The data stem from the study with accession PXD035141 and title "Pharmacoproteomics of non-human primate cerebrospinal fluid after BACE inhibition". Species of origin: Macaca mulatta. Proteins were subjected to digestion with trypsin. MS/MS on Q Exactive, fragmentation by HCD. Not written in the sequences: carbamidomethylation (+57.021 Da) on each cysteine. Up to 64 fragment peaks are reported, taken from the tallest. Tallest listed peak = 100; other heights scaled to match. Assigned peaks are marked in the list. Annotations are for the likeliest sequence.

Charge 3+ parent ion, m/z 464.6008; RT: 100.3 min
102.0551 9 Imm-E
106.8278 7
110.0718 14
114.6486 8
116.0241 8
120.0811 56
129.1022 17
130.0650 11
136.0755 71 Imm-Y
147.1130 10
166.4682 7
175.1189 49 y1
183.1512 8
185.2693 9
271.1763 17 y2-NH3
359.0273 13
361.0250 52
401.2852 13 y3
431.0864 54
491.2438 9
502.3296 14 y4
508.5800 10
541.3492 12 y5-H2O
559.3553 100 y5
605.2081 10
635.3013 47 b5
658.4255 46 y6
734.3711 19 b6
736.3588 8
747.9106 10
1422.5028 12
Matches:
1. KEDVYVVGTILR (99%)
Modifications: none
Elemental formula: C63H106N16O19
Calculated monoisotopic mass: 1390.7820 Da
Intensity explained: 54%
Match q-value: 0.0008
Measured neutral mass: 1390.781 Da
Order not shown by the fragments: K1-Y5